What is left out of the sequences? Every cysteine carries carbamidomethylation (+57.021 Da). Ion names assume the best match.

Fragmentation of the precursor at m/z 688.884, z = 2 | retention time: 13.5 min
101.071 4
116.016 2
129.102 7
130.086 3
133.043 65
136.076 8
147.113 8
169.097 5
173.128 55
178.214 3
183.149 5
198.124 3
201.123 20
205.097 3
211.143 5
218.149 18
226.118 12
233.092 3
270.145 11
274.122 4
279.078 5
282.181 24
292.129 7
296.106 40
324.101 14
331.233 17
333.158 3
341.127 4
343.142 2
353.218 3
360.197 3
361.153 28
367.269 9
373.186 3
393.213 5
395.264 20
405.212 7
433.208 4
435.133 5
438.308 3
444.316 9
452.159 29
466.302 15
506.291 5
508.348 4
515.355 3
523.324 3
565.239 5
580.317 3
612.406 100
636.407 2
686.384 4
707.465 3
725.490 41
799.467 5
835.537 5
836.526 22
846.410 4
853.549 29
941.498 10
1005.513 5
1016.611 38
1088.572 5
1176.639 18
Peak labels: 147.11 -> y1 +K; 218.15 -> y2 +A; 331.23 -> y3 +L; 444.32 -> y4 +L; 515.36 -> y5 +A; 612.41 -> y6 +P; 725.49 -> y7 +L; 853.55 -> y8 +Q; 1016.61 -> y9 +Y; 1176.64 -> y10 +C; 201.12 -> b2 +SL; 361.15 -> b3 +C; 129.10 -> y1-H2O; 130.09 -> y1-NH3; 836.53 -> y8-NH3; 580.32 -> y10-NH3^2+; 343.14 -> b3-H2O; 173.13 -> a2; 333.16 -> a3; 169.10 -> internal PA; 183.15 -> internal LP-CO; 211.14 -> internal LP; 274.12 -> internal LC; 282.18 -> internal LPA; 292.13 -> internal YQ; 296.11 -> internal CY-CO; 324.10 -> internal CY; 395.26 -> internal LPAL; 405.21 -> internal YQL; 452.16 -> internal CYQ; 466.30 -> internal PALLA; 565.24 -> internal LCYQ; 101.07 -> immonium Q; 133.04 -> immonium C(cam); 136.08 -> immonium Y
Call: SLCYQLPALLAK [0.99]
Mods: only the fixed ones; Theoretical neutral mass: 1375.7534 Da; Precursor neutral mass: 1375.753 Da; Order not shown by the fragments: S1-L2

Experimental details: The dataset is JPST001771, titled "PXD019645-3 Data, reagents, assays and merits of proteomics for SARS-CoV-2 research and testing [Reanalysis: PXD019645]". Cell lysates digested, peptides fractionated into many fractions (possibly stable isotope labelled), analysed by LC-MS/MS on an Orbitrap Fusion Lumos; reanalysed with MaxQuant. Experimental condition: material: cells. Cleavage enzyme: trypsin. The mass spectrometer was Orbitrap Fusion Lumos.